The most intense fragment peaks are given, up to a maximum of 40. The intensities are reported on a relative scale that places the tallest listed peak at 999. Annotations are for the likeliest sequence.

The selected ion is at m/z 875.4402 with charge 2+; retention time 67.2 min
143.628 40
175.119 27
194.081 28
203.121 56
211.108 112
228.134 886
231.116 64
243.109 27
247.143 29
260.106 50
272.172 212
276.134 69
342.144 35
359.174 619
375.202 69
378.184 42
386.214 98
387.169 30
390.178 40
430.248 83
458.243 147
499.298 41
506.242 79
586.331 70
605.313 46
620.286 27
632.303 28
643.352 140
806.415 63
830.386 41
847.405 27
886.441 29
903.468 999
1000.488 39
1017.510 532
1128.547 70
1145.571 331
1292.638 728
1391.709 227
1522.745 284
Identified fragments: 175.119: y1, 272.172: y2, 386.214: y3, 499.298: y4, 586.331: y5, 643.352: y6, 806.415: y7, 903.468: y8, 1017.510: y9, 1145.571: y10, 1292.638: y11, 1391.709: y12, 1522.745: y13, 228.134: b2, 359.174: b3, 458.243: b4, 605.313: b5, 847.405: b7, 886.441: y8-NH3, 1000.488: y9-NH3, 1128.547: y10-NH3, 211.108: b2-NH3, 342.144: b3-NH3, 830.386: b7-NH3, 430.248: a4, 203.121: internal MV-CO, 231.116: internal MV, 243.109: internal QN, 247.143: internal VF, 260.106: internal QM, 276.134: internal FQ, 375.202: internal VFQ, 378.184: internal MVF, 390.178: internal FQN, 506.242: internal QMVF, 632.303: internal PYGSLN
Likeliest peptide: VQMVFQNPYGSLNPR [firm]
Modifications: none; Monoisotopic mass: 1748.8668 Da; Error: -0.6 ppm; Explained intensity: 98%; Cleavages seen: 13 of 14; Species: Paracoccus denitrificans; Neutral mass: 1748.866 Da; Order not shown by the fragments: V1-Q2

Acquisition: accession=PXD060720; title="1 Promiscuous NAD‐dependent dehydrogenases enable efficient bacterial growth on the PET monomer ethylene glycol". The specimen is from Paracoccus denitrificans SD1. Protein digestion was performed with trypsin. The spectra come from Orbitrap Exploris 480, and fragmentation was by HCD.